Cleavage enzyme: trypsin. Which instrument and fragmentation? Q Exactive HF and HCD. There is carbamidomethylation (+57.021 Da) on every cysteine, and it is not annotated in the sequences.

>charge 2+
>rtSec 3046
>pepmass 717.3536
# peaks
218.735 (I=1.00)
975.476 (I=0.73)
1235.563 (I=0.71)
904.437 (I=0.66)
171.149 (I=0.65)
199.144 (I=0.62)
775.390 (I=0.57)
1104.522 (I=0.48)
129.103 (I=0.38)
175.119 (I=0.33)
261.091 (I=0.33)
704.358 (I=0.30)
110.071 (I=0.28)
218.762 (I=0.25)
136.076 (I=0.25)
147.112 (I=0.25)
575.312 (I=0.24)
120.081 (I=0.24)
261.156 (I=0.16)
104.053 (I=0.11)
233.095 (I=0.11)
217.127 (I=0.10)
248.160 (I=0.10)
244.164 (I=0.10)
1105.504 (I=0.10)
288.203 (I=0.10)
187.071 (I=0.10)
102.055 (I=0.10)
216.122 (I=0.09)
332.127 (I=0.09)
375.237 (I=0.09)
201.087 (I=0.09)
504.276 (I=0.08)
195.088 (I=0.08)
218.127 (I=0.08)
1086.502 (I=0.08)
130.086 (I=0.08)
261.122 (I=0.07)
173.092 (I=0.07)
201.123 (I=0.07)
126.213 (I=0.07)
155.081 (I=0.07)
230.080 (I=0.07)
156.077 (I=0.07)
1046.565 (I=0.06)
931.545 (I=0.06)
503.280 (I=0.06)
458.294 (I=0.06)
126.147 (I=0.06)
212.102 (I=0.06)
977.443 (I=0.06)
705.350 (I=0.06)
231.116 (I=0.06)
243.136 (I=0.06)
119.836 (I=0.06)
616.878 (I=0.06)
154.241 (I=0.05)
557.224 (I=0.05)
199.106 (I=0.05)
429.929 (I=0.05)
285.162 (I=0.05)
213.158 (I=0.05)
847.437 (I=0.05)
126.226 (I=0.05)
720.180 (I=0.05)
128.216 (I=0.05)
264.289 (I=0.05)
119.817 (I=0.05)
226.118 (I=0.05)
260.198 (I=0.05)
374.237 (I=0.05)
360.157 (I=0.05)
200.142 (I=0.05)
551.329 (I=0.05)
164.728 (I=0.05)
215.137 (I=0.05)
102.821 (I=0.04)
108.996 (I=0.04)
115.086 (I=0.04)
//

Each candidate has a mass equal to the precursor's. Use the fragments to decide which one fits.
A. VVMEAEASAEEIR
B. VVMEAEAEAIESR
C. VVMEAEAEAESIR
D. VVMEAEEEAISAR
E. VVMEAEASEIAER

C fits best.

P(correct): 99%
Annotation: 175.119 y(1) | 288.203 y(2) | 375.237 y(3) | 504.276 y(4) | 575.312 y(5) | 704.358 y(6) | 775.390 y(7) | 904.437 y(8) | 975.476 y(9) | 1104.522 y(10) | 1235.563 y(11) | 199.144 b(2) | 1086.502 y(10)-H2O | 171.149 a(2) | 173.092 internal-EA-CO | 201.087 internal-EA | 201.123 internal-SI | 231.116 internal-VM | 233.095 internal-ME-CO | 261.091 internal-ME | 332.127 internal-MEA | 360.157 internal-VME | 102.055 E immonium | 104.053 M immonium